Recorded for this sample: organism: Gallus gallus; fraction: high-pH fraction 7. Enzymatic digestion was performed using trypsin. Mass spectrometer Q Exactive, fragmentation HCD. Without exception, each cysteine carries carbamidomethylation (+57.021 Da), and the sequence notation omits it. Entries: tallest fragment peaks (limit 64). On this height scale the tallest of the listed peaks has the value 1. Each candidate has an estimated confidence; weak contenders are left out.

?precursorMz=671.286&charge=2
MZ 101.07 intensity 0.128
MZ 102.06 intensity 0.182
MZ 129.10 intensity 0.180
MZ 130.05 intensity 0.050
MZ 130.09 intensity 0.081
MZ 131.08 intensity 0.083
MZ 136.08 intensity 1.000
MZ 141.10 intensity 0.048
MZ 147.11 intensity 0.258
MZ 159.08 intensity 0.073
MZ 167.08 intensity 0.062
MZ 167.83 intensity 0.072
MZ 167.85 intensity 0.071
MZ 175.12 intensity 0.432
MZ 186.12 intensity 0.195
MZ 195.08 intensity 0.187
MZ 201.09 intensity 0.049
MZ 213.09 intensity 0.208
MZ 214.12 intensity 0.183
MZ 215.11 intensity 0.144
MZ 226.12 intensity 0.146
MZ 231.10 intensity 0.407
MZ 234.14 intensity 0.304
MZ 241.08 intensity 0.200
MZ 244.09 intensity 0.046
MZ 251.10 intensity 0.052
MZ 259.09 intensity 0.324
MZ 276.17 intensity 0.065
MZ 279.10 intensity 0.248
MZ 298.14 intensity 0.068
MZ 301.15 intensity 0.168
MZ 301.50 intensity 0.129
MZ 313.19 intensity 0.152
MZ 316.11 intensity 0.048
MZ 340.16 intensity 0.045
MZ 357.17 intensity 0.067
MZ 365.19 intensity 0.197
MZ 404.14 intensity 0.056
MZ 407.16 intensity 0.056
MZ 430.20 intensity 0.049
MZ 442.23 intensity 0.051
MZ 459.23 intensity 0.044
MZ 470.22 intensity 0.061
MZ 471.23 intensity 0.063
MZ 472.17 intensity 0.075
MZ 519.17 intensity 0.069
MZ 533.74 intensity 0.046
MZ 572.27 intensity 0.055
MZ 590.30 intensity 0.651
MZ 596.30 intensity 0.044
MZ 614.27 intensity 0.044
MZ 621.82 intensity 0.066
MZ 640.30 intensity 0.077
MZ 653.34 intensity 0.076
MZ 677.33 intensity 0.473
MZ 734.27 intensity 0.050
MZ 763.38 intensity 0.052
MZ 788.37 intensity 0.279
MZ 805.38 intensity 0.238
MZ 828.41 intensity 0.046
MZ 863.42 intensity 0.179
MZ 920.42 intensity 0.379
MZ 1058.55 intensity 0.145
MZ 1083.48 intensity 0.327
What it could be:
1. EEYDQSPQMSK (99%)
PTMs: none
Intensity explained: 62%
Bond coverage: 8 of 10
Protein: Chromodomain helicase DNA binding protein 9 (CHD9, A0A8V0ZM70)
Position in protein: 2324-2334
Precursor neutral mass: 1340.557 Da
Order taken from the database: P7-Q8
Ion assignments: 101.07 [imm. Q], 102.06 [a1], 129.10 [y1-H2O], 130.09 [y1-NH3], 136.08 [imm. Y], 147.11 [y1], 226.12 [int. PQ], 231.10 [a2], 234.14 [y2], 241.08 [b2-H2O], 244.09 [int. DQ], 251.10 [int. YD-CO], 259.09 [b2], 279.10 [int. YD], 365.19 [y3], 404.14 [b3-H2O], 407.16 [int. YDQ], 519.17 [b4-H2O], 590.30 [y5], 677.33 [y6], 788.37 [y7-NH3], 805.38 [y7], 920.42 [y8], 1083.48 [y9]